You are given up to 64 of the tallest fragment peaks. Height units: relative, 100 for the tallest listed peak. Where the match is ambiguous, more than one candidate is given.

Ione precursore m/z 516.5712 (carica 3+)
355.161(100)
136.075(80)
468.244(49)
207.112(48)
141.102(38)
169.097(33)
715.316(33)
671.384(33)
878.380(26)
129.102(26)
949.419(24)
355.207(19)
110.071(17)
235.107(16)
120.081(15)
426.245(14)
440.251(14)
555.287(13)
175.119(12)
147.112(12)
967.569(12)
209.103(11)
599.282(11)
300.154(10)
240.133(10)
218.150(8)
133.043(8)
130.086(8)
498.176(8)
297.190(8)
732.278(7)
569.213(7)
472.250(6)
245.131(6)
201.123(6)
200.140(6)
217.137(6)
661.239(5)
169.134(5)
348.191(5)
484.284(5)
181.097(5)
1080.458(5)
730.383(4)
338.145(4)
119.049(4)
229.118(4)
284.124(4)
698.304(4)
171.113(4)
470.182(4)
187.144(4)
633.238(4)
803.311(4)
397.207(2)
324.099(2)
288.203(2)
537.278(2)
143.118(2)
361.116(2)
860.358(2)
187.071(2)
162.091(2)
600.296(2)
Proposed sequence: [+26.0157]-AAADLMAYC[+57.0215]EAHAK
Assignment confidence: 90%
Close rivals: -
Modified residues: an acetaldehyde adduct on the N-terminus and carbamidomethylation on C9
Monoisotopic mass: 1546.6908 Da
Share of listed intensity explained: 80%
Bonds covered: 12 of 13
Species: Mus musculus
Observed mass: 1546.692 Da
Annotated peaks:
m/z 147.112: y1
m/z 218.150: y2
m/z 355.207: y3
m/z 426.245: y4
m/z 555.287: y5
m/z 715.316: y6
m/z 878.380: y7
m/z 949.419: y8
m/z 1080.458: y9
m/z 169.097: b2
m/z 240.133: b3
m/z 355.161: b4
m/z 468.244: b5
m/z 599.282: b6
m/z 129.102: y1-H2O
m/z 130.086: y1-NH3
m/z 200.140: y2-H2O
m/z 201.123: y2-NH3
m/z 537.278: y5-H2O
m/z 141.102: a2
m/z 440.251: a5
m/z 187.071: AD internal
m/z 207.112: AY-CO internal
m/z 209.103: AH internal
m/z 217.137: LM-CO internal
m/z 229.118: DL internal
m/z 235.107: AY internal
m/z 245.131: LM internal
m/z 300.154: ADL internal
m/z 324.099: YC[+57.0215] internal
m/z 338.145: EAH internal
m/z 361.116: C[+57.0215]EA internal
m/z 498.176: C[+57.0215]EAH internal
m/z 110.071: Imm-H
m/z 133.043: Imm-C(cam)
m/z 136.075: Imm-Y

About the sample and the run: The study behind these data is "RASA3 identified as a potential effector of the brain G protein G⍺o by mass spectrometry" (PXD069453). Organism: Mus musculus. Digest: trypsin. Which instrument? Q Exactive Plus.